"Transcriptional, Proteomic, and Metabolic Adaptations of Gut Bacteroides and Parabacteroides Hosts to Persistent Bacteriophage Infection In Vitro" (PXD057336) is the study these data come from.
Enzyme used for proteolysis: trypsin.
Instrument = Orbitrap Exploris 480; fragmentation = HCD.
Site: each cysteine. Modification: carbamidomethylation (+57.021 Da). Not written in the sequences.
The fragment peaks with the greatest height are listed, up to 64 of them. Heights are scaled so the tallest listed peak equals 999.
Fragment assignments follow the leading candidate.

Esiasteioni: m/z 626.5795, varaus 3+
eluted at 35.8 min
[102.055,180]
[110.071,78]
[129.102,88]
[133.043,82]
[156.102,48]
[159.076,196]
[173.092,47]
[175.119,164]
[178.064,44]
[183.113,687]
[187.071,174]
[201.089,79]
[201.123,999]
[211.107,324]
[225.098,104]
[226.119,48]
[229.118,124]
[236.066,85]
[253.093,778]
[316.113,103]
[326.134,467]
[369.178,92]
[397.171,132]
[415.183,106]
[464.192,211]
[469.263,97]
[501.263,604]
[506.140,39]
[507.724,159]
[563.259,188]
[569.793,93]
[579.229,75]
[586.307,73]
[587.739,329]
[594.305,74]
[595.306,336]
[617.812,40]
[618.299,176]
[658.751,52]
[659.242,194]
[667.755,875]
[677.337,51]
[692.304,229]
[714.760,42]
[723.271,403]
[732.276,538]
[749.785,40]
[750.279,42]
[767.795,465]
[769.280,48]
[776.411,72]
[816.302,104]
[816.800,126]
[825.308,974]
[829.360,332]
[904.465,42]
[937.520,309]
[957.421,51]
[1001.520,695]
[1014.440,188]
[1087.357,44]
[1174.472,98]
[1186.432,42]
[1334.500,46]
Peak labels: 175.119 y1 +R; 464.192 y3 +CE; 563.259 y4 +V; 692.304 y5 +E; 829.360 y6 +H; 957.421 y7 +Q; 1014.440 y8 +G; 507.724 y8 2+; 1174.472 y9 +C; 587.739 y9 2+; 1334.500 y10 +C; 667.755 y10 2+; 732.276 y11 2+ +E; 767.795 y12 2+ +A; 825.308 y13 2+ +D; 229.118 b2 +EV; 415.183 b4 +DA; 1186.432 b10; 579.229 y9-NH3 2+; 658.751 y10-H2O 2+; 659.242 y10-NH3 2+; 723.271 y11-H2O 2+; 816.302 y13-H2O 2+; 816.800 y13-NH3 2+; 211.107 b2-H2O; 326.134 b3-H2O; 397.171 b4-H2O; 102.055 a1; 201.123 a2; 159.076 int DA-CO; 187.071 int DA; 316.113 int DAE; 110.071 immonium H; 133.043 immonium C(cam)
Putative peptide: EVDAECCGQHEVCER - secure, 99%
Formula: C71H112N24O30S3 | Bonds covered: 12 of 14 | Species: Bacteroides intestinalis | Measured neutral mass: 1876.717 Da | Order taken from the database: E1-V2, C13-E14
Looks chimeric with: DHPQVM(ox)NAAVR (2+, m/z 627.31): 253.093 b2; 677.337 y6; 776.411 y7; 904.465 y8; 1001.520 y9